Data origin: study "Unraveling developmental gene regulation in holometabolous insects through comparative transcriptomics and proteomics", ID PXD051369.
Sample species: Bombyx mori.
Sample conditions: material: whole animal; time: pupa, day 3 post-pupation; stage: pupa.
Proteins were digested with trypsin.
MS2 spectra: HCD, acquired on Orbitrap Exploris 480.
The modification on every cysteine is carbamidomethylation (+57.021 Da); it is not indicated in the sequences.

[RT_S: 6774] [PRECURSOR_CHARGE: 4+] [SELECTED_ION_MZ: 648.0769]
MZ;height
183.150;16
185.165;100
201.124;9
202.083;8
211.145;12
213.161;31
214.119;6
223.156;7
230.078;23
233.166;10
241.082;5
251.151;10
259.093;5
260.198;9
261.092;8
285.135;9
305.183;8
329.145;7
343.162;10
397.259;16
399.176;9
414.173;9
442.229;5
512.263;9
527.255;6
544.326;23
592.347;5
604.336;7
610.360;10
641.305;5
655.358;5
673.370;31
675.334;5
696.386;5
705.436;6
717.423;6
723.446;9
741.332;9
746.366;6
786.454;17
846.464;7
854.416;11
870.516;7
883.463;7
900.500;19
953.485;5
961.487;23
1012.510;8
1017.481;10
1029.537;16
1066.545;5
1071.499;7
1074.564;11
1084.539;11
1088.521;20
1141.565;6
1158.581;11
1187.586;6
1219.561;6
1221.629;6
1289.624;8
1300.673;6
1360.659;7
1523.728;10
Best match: IVNDIFNHIYAMEENLEFHIK (0.99)
Molecular formula: C119H177N29O34S
Monoisotopic mass: 2588.2733 Da
Bonds covered: 14 of 20
Source protein: Kinesin-like protein (100144600, A1E129)
Protein positions: 118-138
Measured neutral mass: 2588.278 Da
Stretches of unproven order: I1-V2, N3-D4, I5-H8, I20-K21
Fragment ions: 185.165 = a2+, 202.083 = int ND-CO, 213.161 = b2+, 214.119 = int VN, 223.156 = int HI-CO, 230.078 = int ND, 241.082 = int EE-H2O, 251.151 = int HI, 259.093 = int EE, 260.198 = y2+, 261.092 = int ME, 285.135 = int FH, 329.145 = int VND, 343.162 = int NDI, 397.259 = y3+, 399.176 = int FNH, 442.229 = b4+, 512.263 = int IFNH, 544.326 = y4+, 655.358 = y5-H2O+, 673.370 = y5+, 786.454 = y6+, 883.463 = y7-NH3+, 900.500 = y7+, 953.485 = b8+, 1012.510 = y8-NH3+, 1029.537 = y8+, 1088.521 = b18-NH3++, 1141.565 = y9-NH3+, 1158.581 = y9+, 1289.624 = y10+, 1300.673 = b11+, 1360.659 = y11+, 1523.728 = y12+
Likely interfering peptide: EKAPAIIFIDELDAIGTK, charge 3, m/z 648.70; its peaks: 305.183 = y3+, 604.336 = y6+, 610.360 = b6+, 723.446 = b7+, 846.464 = y8+, 870.516 = b8+, 961.487 = y9+, 1074.564 = y10+